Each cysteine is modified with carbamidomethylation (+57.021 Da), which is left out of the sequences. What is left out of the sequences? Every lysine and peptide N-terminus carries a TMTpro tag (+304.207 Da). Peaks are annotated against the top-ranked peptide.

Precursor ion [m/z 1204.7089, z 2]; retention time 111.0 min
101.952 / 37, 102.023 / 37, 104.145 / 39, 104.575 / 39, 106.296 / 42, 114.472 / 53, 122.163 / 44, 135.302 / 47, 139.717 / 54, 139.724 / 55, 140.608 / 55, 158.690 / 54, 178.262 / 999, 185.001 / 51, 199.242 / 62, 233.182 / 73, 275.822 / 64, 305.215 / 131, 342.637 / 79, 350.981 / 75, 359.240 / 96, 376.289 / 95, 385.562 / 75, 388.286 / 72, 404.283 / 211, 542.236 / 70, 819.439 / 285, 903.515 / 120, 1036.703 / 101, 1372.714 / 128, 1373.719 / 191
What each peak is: [(305.215, "tag ion"), (359.240, "y3"), (376.289, "a1"), (404.283, "b1"), (819.439, "y7"), (1036.703, "b4"), (1372.714, "y12"), (1373.719, "y12 iso1")]
Interpretation: VSLKPVIEDLSMELAR, 0.90
Error: +1.1 ppm; Share of listed intensity explained: 35%; Backbone bonds with an ion: 4 of 15; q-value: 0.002; From protein: Nebulette (Nebl, Q0II04); Taxon: Mus musculus; Precursor neutral mass: 2407.403 Da

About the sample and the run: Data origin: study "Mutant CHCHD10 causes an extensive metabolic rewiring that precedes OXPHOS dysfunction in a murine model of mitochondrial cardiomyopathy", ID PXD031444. organism=Mus musculus. Conditions of this sample: material: heart. The proteins underwent trypsin digestion. Instrument used: Orbitrap Fusion Lumos. Fragmentation used: HCD.